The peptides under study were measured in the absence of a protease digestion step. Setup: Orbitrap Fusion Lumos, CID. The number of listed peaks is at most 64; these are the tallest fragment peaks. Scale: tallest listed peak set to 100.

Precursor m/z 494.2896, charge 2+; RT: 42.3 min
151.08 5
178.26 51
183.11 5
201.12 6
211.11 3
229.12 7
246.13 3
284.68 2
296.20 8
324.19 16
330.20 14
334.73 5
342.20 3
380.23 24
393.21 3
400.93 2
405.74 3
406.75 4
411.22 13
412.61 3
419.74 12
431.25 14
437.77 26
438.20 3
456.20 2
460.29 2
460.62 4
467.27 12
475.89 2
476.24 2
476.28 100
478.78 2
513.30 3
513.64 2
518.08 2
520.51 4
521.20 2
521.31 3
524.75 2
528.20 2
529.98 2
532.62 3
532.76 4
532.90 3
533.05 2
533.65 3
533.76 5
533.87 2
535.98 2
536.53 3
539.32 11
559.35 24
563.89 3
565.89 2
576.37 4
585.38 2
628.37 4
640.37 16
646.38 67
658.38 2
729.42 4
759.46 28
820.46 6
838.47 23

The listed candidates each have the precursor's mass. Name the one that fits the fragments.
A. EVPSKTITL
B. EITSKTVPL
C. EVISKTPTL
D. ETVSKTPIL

C = EVISKTPTL.

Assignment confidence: near certain, 99%
Ions assigned: 201.12 a2, 211.11 b2-H2O, 229.12 b2, 324.19 b3-H2O, 330.20 y3, 342.20 b3, 380.23 y7++, 411.22 b4-H2O, 419.74 b8-H2O++, 431.25 y4, 539.32 b5-H2O, 559.35 y5, 628.37 y6-H2O, 640.37 b6-H2O, 646.38 y6, 658.38 b6, 759.46 y7, 838.47 b8-H2O